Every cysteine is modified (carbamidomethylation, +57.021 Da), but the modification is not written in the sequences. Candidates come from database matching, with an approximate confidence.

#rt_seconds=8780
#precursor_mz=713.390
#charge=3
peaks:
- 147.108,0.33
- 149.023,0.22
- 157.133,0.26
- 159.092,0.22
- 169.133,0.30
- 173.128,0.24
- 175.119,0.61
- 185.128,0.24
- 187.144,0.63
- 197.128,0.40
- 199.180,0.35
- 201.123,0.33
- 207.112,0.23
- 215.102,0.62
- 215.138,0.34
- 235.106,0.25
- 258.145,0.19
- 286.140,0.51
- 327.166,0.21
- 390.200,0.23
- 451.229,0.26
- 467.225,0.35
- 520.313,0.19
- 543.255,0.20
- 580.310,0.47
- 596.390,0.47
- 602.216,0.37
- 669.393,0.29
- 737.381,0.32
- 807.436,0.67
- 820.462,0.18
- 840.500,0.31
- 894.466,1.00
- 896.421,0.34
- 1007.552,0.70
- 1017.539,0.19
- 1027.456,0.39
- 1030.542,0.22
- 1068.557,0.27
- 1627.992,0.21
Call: TIKPQTITTM(+15.99)LSNLLYER (strong)
PTMs: oxidation on M10
Elemental formula: C94H160N24O30S
Intensity explained: 40%
Bonds covered: 8 of 17
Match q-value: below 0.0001
From protein: Proteasome subunit beta (G4LUJ6)
Taxon: Schistosoma mansoni
Observed mass: 2137.148 Da
Residues the ladder does not order: T1-I2, K3-T6, I7-M10, N13-L14, Y16-E17
What each peak is: 175.119 = y1, 187.144 = a2, 197.128 = b2-H2O, 215.138 = b2, 327.166 = int. PQT, 467.225 = y3, 580.310 = y4, 669.393 = b6, 807.436 = y6, 894.466 = y7, 1007.552 = y8

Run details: The sample under study is from Schistosoma mansoni. Sample conditions: material: male head; time: adult, 45 days after mouse infection; sex: male. Enzymatic digestion was performed using trypsin.